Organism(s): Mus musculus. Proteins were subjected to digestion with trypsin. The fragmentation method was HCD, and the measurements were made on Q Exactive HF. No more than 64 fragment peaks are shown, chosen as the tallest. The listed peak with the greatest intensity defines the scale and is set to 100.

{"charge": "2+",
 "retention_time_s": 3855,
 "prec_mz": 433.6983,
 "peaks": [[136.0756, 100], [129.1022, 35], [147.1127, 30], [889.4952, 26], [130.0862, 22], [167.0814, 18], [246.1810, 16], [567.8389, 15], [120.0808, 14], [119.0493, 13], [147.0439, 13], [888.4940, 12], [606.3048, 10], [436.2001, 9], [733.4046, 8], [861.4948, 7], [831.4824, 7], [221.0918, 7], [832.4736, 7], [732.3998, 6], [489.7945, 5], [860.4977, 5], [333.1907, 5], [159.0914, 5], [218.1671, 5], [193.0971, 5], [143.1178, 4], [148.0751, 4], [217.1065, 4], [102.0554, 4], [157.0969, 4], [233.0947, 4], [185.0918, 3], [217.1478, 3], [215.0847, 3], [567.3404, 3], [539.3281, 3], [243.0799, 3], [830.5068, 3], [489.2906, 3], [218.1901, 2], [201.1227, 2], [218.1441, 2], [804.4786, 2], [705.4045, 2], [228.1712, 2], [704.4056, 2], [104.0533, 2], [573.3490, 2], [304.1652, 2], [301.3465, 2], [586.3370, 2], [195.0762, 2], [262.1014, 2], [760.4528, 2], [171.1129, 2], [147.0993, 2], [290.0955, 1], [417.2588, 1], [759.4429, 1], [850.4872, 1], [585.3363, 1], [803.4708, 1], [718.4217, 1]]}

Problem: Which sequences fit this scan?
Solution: EMGLCWK - 95%

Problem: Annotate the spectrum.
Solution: 147.1127 y1; 333.1907 y2; 436.2001 y3; 606.3048 y5; 129.1022 y1-H2O; 130.0862 y1-NH3; 243.0799 b2-H2O; 102.0554 a1; 233.0947 a2; 104.0533 Imm-M; 159.0914 Imm-W

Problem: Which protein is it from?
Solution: N-acylneuraminate cytidylyltransferase (Cmas, Q99KK2), residues 358 to 364.

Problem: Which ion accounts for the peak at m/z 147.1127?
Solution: Ion: y1. m/z: 147.1127. Corresponds to the last residue (K), charge 1+.

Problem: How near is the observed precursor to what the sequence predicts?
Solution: A theoretical m/z of 433.6986 puts the error at -0.7 ppm.

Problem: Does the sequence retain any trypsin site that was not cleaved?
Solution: No, none.